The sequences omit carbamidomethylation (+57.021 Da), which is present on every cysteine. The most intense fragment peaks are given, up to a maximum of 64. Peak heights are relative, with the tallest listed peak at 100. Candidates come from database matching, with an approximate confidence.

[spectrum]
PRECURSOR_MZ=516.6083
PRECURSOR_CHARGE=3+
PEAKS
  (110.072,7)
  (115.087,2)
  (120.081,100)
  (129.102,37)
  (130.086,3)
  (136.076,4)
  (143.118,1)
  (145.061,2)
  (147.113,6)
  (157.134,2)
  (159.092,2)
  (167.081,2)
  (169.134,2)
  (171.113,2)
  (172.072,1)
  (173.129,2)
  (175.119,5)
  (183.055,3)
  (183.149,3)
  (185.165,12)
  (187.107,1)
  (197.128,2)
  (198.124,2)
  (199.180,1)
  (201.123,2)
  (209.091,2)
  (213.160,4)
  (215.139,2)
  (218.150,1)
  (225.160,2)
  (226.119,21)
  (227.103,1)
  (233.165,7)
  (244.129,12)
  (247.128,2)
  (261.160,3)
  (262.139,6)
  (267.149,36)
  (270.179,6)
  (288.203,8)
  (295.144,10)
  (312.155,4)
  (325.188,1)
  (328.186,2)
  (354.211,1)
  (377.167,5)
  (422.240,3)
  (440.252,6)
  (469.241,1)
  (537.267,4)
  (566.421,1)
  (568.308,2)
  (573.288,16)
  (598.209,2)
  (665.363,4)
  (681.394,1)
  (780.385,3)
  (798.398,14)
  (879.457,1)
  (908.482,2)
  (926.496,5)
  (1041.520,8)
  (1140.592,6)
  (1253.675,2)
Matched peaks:
262.139 → y2 +KD
377.167 → y3 +D
573.288 → y5 +PV
798.398 → y7 +PQ
926.496 → y8 +K
1041.520 → y9 +D
1140.592 → y10 +V
1253.675 → y11 +I
295.144 → b2 +FF
244.129 → y2-H2O
780.385 → y7-H2O
908.482 → y8-H2O
267.149 → a2
169.134 → internal PV-CO
185.165 → internal IV-CO
197.128 → internal PV
198.124 → internal PQ-CO
213.160 → internal IV
226.119 → internal PQ
233.165 → internal FI-CO
261.160 → internal FI
312.155 → internal PVD
325.188 → internal QPV
328.186 → internal IVD
354.211 → internal KPQ
422.240 → internal PQPV
440.252 → internal VDKP
469.241 → internal DKPQ
537.267 → internal PQPVD
665.363 → internal PQPVDK
120.081 → immonium F
Ranked matches:
1. FFIVDKPQPVDKD 99%
Modified residues: none; Elemental formula: C73H110N16O21; Calculated mass: 1546.8031 Da; Bonds covered: 8 of 12; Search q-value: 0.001; From protein: SFRICE_004406 (SFRICE_004406, A0A2H1V5H5); Position in protein: 124-136; Taxon: Spodoptera frugiperda; Neutral mass: 1546.803 Da

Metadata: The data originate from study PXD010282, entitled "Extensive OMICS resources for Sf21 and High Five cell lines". The study's record names Spodoptera frugiperda and Trichoplusia ni. Experimental condition: strain: Sf21; material: cells; extract: tryptic peptides, high pH reversed-phase prefractionated; method: MaxQuant Andromeda peak list, HCD FTMS. Digestion: trypsin. Processing: isotope clusters collapsed and converted to charge 1; other peaks left as measured.